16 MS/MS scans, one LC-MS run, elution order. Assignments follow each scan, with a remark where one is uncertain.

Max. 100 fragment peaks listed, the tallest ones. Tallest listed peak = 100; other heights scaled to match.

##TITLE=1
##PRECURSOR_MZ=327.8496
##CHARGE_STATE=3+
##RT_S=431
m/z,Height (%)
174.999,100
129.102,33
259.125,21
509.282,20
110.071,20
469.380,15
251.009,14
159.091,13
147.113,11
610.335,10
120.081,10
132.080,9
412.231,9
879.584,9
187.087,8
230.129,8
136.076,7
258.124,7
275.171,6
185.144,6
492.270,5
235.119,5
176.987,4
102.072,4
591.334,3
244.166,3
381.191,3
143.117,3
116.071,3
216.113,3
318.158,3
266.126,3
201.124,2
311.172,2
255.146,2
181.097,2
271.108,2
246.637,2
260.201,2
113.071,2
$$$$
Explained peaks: 129.102 is y1-H2O, 509.282 is y5, 110.071 is imm. H, 159.091 is imm. W, 147.113 is y1, 610.335 is y6, 412.231 is y4, 275.171 is y3, 266.126 is int HGA, 201.124 is y2-NH3, 255.146 is y5++
Match: LAWTPHGAK at M+1 [almost certain, 99%]
Calculated monoisotopic mass: 979.5240 Da | Neutral mass: 980.527 Da (M+1 peak) | Order not shown by the fragments: L1-W3, G7-A8

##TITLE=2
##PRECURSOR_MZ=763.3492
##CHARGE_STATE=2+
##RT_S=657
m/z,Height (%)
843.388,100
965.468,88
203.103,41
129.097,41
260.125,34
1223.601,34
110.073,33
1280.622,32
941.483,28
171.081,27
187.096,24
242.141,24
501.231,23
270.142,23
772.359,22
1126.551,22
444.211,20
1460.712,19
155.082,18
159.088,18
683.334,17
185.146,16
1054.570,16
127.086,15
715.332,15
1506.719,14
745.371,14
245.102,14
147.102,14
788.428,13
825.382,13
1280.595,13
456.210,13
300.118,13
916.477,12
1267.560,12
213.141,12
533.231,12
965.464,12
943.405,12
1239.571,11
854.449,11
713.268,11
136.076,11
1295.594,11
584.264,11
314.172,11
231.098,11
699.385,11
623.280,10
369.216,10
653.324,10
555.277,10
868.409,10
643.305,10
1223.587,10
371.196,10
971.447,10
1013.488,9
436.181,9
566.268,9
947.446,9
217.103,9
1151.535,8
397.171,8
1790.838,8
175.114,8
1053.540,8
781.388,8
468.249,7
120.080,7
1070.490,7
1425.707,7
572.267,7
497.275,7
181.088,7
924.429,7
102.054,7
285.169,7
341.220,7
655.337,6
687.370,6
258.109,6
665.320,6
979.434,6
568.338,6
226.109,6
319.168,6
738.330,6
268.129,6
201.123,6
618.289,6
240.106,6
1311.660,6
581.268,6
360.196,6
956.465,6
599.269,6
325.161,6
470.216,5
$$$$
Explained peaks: 965.468 is y9, 203.103 is a2, 300.118 is b3-H2O, 136.076 is imm. Y, 1295.594 is y12, 231.098 is b2, 653.324 is y6, 868.409 is y8, 947.446 is y9-H2O, 1151.535 is y10, 781.388 is y7, 468.249 is y4, 102.054 is imm. E
Match: TESGWPSQGQTYGK [almost certain, 99%]
Calculated monoisotopic mass: 1524.6845 Da | Neutral mass: 1524.684 Da | Order not shown by the fragments: T1-E2, S3-G4, G9-Q10, T11-K14

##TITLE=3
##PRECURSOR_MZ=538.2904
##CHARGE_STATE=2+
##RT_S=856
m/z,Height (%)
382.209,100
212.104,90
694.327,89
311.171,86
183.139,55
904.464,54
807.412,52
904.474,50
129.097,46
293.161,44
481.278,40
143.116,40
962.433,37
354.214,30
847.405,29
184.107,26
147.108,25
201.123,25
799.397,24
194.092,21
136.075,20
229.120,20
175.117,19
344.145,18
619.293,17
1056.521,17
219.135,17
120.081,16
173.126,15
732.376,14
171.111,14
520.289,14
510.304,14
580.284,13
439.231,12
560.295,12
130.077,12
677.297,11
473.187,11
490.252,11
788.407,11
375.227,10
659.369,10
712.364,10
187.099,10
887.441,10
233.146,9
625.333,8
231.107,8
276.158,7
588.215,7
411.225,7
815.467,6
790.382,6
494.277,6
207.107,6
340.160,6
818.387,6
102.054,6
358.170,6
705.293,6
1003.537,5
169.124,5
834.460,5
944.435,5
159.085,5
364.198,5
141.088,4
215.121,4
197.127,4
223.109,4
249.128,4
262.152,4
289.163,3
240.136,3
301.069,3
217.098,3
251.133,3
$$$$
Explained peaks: 694.327 is y5, 904.464 is y7, 807.412 is y6, 143.116 is a2, 136.075 is imm. Y, 175.117 is y1, 171.111 is b2, 580.284 is y4, 677.297 is y5-NH3, 887.441 is y7-NH3, 790.382 is y6-NH3, 289.163 is y2
Match: GLPLNQYNR at M+1 [almost certain, 99%]
Calculated monoisotopic mass: 1073.5618 Da | Neutral mass: 1074.566 Da (M+1 peak) | Order not shown by the fragments: G1-L2, Q6-Y7

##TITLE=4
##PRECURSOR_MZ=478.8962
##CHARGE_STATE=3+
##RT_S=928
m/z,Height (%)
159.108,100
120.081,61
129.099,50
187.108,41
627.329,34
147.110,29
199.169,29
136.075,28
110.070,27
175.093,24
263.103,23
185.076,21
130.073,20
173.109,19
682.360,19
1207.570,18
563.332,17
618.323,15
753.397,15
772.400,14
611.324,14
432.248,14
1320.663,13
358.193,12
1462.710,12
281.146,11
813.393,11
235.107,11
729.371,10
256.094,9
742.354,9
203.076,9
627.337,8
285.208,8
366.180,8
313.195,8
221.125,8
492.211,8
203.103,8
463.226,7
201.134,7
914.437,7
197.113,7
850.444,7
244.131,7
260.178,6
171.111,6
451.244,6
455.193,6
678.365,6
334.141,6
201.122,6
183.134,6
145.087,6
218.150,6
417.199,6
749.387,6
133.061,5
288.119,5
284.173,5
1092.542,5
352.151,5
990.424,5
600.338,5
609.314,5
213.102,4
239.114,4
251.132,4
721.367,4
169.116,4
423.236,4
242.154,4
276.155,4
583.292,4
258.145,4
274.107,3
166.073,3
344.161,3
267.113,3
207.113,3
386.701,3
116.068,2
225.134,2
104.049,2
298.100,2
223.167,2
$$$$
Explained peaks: 120.081 is imm. F, 187.108 is b2, 627.329 is y5, 147.110 is y1, 110.070 is imm. H, 563.332 is y5-CH4SO, 813.393 is y7, 742.354 is y6, 914.437 is y8, 850.444 is y8-CH4SO, 244.131 is int ATA, 334.141 is int FDA, 288.119 is int DAT, 284.173 is y2, 344.161 is int PVM[Oxidation]
Match: SVFDATADPVM[Oxidation]HK at M+1 [highly likely, 90%] or SVFDATADP[Oxidation]VMHK at M+1 [less likely, 5%]
The fragments leave the site open.
Calculated monoisotopic mass: 1432.6657 Da | Neutral mass: 1433.667 Da (M+1 peak) | Order not shown by the fragments: S1-V2, F3-A5, P9-M11

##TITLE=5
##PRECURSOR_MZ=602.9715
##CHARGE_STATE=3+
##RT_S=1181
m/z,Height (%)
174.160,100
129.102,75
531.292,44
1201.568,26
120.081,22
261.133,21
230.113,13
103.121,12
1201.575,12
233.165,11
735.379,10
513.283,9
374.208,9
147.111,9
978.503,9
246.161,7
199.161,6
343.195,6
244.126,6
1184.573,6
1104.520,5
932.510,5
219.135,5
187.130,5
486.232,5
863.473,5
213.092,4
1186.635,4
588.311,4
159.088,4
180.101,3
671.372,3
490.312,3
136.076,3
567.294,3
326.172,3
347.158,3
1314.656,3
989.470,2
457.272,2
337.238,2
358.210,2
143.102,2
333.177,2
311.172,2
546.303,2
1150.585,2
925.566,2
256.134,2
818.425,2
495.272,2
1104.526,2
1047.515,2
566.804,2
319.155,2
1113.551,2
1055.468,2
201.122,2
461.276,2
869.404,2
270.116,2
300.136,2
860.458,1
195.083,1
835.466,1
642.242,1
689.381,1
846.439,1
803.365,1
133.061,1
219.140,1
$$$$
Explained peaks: 129.102 is y1-H2O, 1201.568 is y11, 120.081 is imm. F, 233.165 is a2, 147.111 is y1, 1104.520 is y10, 671.372 is y6-H2O, 1314.656 is y12, 333.177 is y3, 818.425 is y7, 461.276 is y4, 689.381 is y6
Match: FLETLPGDNEEVKGEK at M+2 [almost certain, 98%]
Calculated monoisotopic mass: 1803.8891 Da | Neutral mass: 1805.893 Da (M+2 peak) | Order not shown by the fragments: F1-T4, G7-N9, E11-V12, G14-E15

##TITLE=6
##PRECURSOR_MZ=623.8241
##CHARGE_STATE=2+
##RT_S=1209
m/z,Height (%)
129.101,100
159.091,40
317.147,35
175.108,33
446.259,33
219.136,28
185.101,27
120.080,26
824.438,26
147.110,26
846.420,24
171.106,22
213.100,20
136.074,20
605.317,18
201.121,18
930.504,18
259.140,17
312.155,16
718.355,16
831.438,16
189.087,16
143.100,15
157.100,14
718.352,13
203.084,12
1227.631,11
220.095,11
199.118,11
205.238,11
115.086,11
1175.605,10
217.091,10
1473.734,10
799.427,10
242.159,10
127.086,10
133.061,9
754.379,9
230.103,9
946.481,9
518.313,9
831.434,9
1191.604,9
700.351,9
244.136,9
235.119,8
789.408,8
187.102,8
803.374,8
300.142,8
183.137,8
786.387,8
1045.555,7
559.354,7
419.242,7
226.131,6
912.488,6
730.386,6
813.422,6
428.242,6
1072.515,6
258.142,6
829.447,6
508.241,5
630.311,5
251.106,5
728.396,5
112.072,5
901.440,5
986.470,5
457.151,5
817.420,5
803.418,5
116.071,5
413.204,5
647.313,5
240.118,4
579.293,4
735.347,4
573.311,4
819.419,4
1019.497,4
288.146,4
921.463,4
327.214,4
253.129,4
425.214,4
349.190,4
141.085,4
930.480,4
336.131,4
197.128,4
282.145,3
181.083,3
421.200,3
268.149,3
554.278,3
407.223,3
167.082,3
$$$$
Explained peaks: 317.147 is y3, 930.504 is b9, 718.352 is b7, 220.095 is y2, 133.061 is y1, 831.434 is b8, 700.351 is b7-H2O, 912.488 is b9-H2O, 813.422 is b8-H2O, 817.420 is y8-NH3, 413.204 is b4, 647.313 is b6, 407.223 is b8-H2O++
Match: TPVDPHAIVPSN [highly likely, 90%]
Calculated monoisotopic mass: 1245.6354 Da | Neutral mass: 1245.634 Da | Order not shown by the fragments: T1-D4, P5-H6

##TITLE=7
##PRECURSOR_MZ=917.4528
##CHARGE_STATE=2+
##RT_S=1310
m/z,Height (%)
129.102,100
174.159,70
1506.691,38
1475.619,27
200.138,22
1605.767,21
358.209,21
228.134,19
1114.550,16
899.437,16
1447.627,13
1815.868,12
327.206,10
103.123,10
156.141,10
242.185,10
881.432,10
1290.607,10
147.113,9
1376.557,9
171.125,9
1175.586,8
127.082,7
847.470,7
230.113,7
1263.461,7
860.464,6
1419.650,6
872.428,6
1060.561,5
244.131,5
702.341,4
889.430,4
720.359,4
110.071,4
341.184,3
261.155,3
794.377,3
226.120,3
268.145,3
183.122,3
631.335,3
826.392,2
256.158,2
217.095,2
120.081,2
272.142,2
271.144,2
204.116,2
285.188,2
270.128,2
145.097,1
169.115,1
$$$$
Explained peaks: 1506.691 is y13, 200.138 is a2, 1605.767 is y14, 228.134 is b2, 327.206 is b3, 1290.607 is y11, 1175.586 is y10, 1419.650 is y12, 1060.561 is y9, 794.377 is y14-H2O++, 631.335 is y5
Match: NLVSEDDEATKEIVDR at M+1 [highly likely, 90%]
Calculated monoisotopic mass: 1831.8800 Da | Neutral mass: 1832.891 Da (M+1 peak) | Order not shown by the fragments: N1-L2, E8-K11, E12-R16

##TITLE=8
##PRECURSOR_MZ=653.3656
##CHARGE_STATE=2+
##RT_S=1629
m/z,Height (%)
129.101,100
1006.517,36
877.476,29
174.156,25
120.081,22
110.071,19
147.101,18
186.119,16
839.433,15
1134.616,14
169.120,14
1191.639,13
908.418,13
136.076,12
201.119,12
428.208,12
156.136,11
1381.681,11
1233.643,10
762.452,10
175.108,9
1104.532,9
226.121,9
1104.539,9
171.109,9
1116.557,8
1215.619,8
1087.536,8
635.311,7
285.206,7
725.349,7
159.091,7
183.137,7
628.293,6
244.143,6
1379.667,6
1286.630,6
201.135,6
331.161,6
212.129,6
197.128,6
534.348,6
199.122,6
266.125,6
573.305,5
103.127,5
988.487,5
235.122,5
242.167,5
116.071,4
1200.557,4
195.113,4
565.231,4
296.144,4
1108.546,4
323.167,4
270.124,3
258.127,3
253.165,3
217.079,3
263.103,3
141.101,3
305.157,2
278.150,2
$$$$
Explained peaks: 1006.517 is y8, 877.476 is y7, 120.081 is imm. F, 1134.616 is y9, 1191.639 is y10, 762.452 is y6, 534.348 is y4, 305.157 is y2-NH3
Match: LGKEDEVVLFR at M+1 [almost certain, 99%]
Calculated monoisotopic mass: 1303.7136 Da | Neutral mass: 1304.717 Da (M+1 peak) | Order not shown by the fragments: E6-V7, V8-R11

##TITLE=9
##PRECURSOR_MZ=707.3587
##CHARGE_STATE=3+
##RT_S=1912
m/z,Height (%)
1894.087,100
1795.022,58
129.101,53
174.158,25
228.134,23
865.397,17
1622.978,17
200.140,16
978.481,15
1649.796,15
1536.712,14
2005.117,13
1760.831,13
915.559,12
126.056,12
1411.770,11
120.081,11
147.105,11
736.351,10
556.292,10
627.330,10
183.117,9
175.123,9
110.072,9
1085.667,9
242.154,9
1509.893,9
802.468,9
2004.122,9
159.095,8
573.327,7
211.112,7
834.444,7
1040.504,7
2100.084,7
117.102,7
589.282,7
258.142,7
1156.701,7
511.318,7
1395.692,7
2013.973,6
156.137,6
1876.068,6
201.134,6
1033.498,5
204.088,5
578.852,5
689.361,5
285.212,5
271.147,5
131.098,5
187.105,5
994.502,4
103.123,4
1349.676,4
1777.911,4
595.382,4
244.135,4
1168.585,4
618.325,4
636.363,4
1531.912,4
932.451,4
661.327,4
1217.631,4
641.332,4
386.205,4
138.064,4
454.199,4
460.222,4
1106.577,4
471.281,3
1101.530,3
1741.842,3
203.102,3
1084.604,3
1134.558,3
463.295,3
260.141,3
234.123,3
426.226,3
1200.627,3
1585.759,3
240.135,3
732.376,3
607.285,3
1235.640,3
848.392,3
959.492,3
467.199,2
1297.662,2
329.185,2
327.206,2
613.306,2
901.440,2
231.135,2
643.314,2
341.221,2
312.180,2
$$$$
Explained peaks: 228.134 is b2, 865.397 is y6, 200.140 is a2, 978.481 is y7, 1649.796 is y13, 1536.712 is y12, 1760.831 is y14-NH3, 120.081 is imm. F, 736.351 is y5, 627.330 is b11++, 110.072 is imm. H, 589.282 is y4, 994.502 is b9-H2O, 618.325 is b11-H2O++, 1106.577 is y8, 426.226 is y3, 1235.640 is y9, 341.221 is b3, 312.180 is y2
Match: QVLQLGEDEKLEFYNHR at M+2 [almost certain, 98%]
Calculated monoisotopic mass: 2117.0542 Da | Neutral mass: 2119.054 Da (M+2 peak) | Order not shown by the fragments: Q1-V2, G6-D8, H16-R17

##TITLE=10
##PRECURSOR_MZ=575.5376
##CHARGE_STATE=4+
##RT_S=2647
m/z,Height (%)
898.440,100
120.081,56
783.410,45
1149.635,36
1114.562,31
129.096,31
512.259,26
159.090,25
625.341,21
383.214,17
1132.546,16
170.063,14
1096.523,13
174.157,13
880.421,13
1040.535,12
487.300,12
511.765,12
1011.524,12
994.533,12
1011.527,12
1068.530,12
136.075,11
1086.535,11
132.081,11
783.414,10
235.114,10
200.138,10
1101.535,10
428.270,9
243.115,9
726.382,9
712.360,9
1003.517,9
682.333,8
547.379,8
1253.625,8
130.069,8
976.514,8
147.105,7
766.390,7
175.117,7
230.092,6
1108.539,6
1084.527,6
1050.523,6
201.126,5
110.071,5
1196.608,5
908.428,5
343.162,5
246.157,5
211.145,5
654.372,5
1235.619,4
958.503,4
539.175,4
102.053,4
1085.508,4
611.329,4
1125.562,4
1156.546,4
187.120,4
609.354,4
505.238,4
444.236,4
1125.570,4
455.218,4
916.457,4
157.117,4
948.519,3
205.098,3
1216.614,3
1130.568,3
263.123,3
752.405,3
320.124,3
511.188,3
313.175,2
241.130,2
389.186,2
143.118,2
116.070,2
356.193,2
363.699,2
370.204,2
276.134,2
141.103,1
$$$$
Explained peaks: 898.440 is b7, 120.081 is imm. F, 783.410 is y7, 512.259 is y4, 159.090 is imm. W, 625.341 is y5, 383.214 is y3, 880.421 is b7-H2O, 1011.524 is y9, 783.414 is b6, 726.382 is y6, 1253.625 is y12, 766.390 is b6-NH3, 175.117 is y1, 1108.539 is y10-NH3, 1084.527 is b9-H2O, 110.071 is imm. H, 1196.608 is y11, 343.162 is int NLD, 246.157 is y2, 211.145 is int PL, 654.372 is b5, 1235.619 is y12-H2O, 1085.508 is b9-NH3, 1125.562 is y10, 1156.546 is b10-NH3, 444.236 is b3, 205.098 is int FG, 320.124 is int DFG, 313.175 is y5++, 356.193 is int GANL, 363.699 is y6++, 276.134 is int FGA
Match: WTRPLEDFGANLDGTLEHAR at M+1 [almost certain, 99%]
Calculated monoisotopic mass: 2297.1189 Da | Neutral mass: 2298.121 Da (M+1 peak) | Order not shown by the fragments: W1-R3, P4-L5, L12-D13

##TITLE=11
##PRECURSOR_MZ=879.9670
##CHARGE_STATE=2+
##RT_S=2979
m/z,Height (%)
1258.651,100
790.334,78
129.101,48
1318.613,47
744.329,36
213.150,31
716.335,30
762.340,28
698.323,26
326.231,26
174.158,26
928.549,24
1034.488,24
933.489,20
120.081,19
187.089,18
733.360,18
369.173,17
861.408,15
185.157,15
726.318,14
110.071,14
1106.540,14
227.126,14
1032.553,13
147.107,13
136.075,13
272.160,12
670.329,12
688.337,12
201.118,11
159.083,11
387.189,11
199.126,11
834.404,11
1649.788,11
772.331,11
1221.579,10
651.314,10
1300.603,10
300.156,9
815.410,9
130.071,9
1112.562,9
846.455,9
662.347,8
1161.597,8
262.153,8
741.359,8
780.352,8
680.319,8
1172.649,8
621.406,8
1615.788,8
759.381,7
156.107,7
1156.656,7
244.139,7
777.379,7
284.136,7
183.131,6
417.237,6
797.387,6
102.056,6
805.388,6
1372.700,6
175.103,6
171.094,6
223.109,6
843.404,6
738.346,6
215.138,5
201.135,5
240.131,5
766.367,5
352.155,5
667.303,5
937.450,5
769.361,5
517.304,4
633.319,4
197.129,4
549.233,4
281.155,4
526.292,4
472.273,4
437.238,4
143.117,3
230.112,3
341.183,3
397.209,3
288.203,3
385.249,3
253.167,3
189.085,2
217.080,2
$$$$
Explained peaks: 1258.651 is y11, 129.101 is y1-H2O, 716.335 is y6-NH3, 933.489 is y8, 733.360 is y6, 369.173 is b4-H2O, 1032.553 is y9, 272.160 is a3, 387.189 is b4, 300.156 is b3, 1112.562 is b11, 846.455 is y7, 1161.597 is y10, 102.056 is imm. E, 517.304 is y4
Match: GELSLPEVSLSEEQIK at M+1 [almost certain, 99%]
Calculated monoisotopic mass: 1756.9095 Da | Neutral mass: 1757.919 Da (M+1 peak) | Order not shown by the fragments: G1-L3, E13-K16

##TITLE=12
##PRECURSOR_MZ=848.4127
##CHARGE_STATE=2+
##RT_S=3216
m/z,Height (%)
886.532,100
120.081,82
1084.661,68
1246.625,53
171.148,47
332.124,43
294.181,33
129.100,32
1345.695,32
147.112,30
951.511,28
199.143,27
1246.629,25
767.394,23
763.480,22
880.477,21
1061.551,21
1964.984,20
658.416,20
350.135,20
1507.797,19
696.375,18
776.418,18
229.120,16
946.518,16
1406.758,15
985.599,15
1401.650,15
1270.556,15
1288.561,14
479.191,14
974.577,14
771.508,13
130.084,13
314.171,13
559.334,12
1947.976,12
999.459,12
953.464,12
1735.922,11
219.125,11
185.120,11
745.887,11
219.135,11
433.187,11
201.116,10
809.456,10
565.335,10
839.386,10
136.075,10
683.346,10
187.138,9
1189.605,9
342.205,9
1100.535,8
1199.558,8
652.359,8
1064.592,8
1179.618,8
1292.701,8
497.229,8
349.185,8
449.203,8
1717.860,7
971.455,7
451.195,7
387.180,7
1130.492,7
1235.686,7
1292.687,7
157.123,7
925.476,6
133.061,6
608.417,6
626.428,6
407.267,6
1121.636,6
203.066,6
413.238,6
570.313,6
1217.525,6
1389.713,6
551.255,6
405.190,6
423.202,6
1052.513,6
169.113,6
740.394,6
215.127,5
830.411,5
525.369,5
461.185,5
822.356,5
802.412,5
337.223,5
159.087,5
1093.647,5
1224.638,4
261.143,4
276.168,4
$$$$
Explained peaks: 120.081 is imm. F, 1246.625 is y11, 332.124 is b3-H2O, 294.181 is y2, 1345.695 is y12, 147.112 is y1, 1061.551 is y9, 350.135 is b3, 696.375 is y6, 946.518 is y8, 1401.650 is b13, 1270.556 is b12-H2O, 1288.561 is b12, 130.084 is y1-NH3, 999.459 is b9, 809.456 is y7, 565.335 is y5, 1189.605 is y10, 449.203 is b4, 971.455 is a9, 1130.492 is b10, 407.267 is y3, 203.066 is b2, 1217.525 is b11, 276.168 is y2-H2O
Match: DSFVGQDHIMSALFK at M+1 [almost certain, 99%]
Calculated monoisotopic mass: 1693.8134 Da | Neutral mass: 1694.811 Da (M+1 peak) | Order not shown by the fragments: D1-S2

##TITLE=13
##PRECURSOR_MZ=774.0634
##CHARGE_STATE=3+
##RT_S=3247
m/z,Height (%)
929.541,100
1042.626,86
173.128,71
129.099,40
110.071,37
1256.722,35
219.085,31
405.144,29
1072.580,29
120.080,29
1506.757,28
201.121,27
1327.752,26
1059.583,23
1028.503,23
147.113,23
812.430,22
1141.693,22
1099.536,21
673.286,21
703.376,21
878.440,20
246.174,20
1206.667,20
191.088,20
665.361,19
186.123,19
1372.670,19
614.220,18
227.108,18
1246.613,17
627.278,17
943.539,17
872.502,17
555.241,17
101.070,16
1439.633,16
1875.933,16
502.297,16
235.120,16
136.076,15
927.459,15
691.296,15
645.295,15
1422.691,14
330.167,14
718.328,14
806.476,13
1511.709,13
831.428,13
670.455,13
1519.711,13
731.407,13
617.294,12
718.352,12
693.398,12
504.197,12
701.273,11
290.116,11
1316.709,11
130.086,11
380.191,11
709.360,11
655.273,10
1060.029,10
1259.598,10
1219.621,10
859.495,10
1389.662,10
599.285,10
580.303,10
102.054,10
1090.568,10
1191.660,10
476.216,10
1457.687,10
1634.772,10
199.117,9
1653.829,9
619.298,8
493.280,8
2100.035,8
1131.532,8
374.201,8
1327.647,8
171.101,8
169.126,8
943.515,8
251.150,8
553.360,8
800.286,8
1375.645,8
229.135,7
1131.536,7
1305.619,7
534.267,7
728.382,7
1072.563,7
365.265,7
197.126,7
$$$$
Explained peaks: 173.128 is a2, 110.071 is imm. H, 1072.580 is b9, 120.080 is imm. F, 1506.757 is b13, 201.121 is b2, 1028.503 is y9, 147.113 is y1, 812.430 is y7, 1099.536 is y10, 665.361 is y6, 1246.613 is y11, 943.539 is b8, 101.070 is imm. Q, 1875.933 is y16, 502.297 is y5, 136.076 is imm. Y, 927.459 is y8, 330.167 is b3, 806.476 is b7, 693.398 is b6, 130.086 is y1-NH3, 380.191 is int ELH, 580.303 is b5, 102.054 is imm. E, 1653.829 is b14, 493.280 is int ELHI, 2100.035 is y18-H2O, 1375.645 is y12
Match: TVELHIIHEFATDFYGAQVK at M+2 [almost certain, 99%]
Calculated monoisotopic mass: 2317.1743 Da | Neutral mass: 2319.168 Da (M+2 peak) | Order not shown by the fragments: T1-V2, G16-V19

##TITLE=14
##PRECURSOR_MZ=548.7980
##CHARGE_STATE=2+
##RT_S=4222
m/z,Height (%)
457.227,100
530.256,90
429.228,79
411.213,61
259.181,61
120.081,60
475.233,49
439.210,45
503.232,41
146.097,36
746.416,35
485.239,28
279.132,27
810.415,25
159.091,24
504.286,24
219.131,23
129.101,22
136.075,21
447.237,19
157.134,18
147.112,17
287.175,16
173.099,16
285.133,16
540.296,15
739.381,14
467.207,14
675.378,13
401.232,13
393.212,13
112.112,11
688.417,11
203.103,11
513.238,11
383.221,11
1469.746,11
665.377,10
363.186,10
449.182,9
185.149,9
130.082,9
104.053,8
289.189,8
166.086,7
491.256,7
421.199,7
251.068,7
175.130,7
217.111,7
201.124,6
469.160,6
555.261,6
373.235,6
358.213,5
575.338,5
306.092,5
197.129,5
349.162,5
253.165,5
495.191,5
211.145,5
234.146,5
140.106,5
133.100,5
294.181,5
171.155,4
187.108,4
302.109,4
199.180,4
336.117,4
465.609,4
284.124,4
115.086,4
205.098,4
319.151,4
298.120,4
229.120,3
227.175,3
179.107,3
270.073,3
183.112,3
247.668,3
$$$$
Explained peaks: 259.181 is a2, 120.081 is imm. F, 746.416 is y7-CH4SO, 810.415 is y7, 129.101 is y1-H2O, 147.112 is y1, 287.175 is b2, 739.381 is y6, 675.378 is y6-CH4SO, 112.112 is a1, 104.053 is imm. M, 555.261 is y4, 358.213 is b3, 140.106 is b1, 294.181 is y2
Match: [Delta:H(2)C(2)]-LFAAIM[Oxidation]NFK [more likely than not, 65%]
Neutral mass: 1095.581 Da

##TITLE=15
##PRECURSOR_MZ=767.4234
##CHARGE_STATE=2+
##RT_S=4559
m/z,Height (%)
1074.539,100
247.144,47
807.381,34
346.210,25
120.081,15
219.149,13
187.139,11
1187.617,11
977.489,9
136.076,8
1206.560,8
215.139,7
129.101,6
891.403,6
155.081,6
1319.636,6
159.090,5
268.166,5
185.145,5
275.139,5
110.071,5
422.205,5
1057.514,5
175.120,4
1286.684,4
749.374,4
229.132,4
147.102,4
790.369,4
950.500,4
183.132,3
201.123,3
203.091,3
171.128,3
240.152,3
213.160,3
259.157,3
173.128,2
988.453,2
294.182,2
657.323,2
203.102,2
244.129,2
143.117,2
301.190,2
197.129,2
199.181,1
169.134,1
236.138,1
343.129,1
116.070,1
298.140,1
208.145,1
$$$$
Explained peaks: 1074.539 is y9, 247.144 is b2, 807.381 is y6, 346.210 is b3, 120.081 is imm. F, 219.149 is a2, 1187.617 is y10, 977.489 is y8, 155.081 is int PG, 268.166 is int LPG, 1057.514 is y9-NH3, 175.120 is y1, 1286.684 is y11, 229.132 is b2-H2O, 790.369 is y6-NH3, 213.160 is int VL
Match: VFVLPGIPQMFER at M+1 [almost certain, 99%]
Calculated monoisotopic mass: 1531.8221 Da | Neutral mass: 1532.832 Da (M+1 peak) | Order not shown by the fragments: V1-F2, G6-I7, P8-E12

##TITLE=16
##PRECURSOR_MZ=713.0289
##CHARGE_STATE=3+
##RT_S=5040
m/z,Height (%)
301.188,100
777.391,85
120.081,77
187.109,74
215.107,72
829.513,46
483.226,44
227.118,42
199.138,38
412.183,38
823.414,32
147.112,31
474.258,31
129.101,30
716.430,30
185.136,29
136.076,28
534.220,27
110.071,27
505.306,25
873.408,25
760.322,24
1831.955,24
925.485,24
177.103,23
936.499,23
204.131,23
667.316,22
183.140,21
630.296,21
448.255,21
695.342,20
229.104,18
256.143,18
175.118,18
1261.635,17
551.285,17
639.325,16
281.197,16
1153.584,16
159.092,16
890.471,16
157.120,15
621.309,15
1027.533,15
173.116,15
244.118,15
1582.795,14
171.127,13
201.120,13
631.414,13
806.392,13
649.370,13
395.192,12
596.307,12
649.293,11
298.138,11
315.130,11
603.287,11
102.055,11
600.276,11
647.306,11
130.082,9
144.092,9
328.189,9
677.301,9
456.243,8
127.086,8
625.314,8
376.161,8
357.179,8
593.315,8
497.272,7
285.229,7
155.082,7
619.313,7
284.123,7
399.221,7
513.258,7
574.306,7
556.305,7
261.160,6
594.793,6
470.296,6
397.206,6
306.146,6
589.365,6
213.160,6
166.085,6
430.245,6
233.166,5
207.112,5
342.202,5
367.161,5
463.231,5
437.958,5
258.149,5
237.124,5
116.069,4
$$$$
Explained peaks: 301.188 is y3, 120.081 is imm. F, 187.109 is a2, 215.107 is b2, 823.414 is y7, 147.112 is y1, 129.101 is y1-H2O, 136.076 is imm. Y, 534.220 is int PASYD, 936.499 is y8, 204.131 is y2, 448.255 is y4, 1582.795 is y14, 806.392 is y7-NH3, 395.192 is int PEPA, 298.138 is int EPA, 102.055 is imm. E, 647.306 is int PASYDI, 328.189 is b3, 456.243 is int DILN, 376.161 is int NNF, 430.245 is y4-H2O, 342.202 is int DIL
Match: DVIPEPASYDILNNFFPGK at M+1 [almost certain, 99%]
Calculated monoisotopic mass: 2135.0575 Da | Neutral mass: 2136.065 Da (M+1 peak) | Order not shown by the fragments: D1-V2, P4-E5, P6-I11, N13-F15

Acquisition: The protein sample was treated with trypsin for digestion.